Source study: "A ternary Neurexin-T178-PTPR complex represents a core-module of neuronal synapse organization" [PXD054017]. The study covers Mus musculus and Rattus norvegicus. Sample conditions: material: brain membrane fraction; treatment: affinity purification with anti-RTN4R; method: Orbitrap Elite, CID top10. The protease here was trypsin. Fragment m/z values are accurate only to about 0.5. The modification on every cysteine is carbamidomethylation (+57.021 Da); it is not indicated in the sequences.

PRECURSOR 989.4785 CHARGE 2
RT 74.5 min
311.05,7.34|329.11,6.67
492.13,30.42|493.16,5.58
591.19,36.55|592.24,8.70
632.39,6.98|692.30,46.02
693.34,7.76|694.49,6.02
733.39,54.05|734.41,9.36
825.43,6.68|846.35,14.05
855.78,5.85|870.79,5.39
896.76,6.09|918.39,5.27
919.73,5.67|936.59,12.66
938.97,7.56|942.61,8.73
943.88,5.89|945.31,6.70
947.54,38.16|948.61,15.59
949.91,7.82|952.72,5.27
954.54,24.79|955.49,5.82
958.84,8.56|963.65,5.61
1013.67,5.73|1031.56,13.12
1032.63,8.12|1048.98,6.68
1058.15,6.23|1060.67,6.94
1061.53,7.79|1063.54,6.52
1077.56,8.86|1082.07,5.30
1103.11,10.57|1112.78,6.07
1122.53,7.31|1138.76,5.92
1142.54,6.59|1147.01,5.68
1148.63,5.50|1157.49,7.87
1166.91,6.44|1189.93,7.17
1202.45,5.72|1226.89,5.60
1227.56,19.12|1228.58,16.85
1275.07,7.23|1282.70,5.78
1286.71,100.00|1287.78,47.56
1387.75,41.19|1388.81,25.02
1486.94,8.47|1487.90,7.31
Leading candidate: [Formyl]-NWYVTPEITITDNDLR (confidence 90%)
Calculated mass: 1976.9480 Da
Matched intensity: 67%
Cleavages seen: 9 of 15
Labelled peaks: y5 = 632.39, y6 = 733.39, y7 = 846.35, y8 = 947.54, y9 = 1060.67, y11 = 1286.71, y12 = 1387.75, y13 = 1486.94, y14²⁺ = 825.43, b2 = 329.11, b3 = 492.13, b4 = 591.19, b5 = 692.30, b7 = 918.39, b8 = 1031.56, b2-H2O = 311.05, b10-H2O = 1227.56, b3 13C = 493.16, b4 13C = 592.24, b5 13C = 693.34, y6 13C = 734.41, y8 13C = 948.61, b8 13C = 1032.63, y11 13C = 1287.78, y12 13C = 1388.81, y13 13C = 1487.90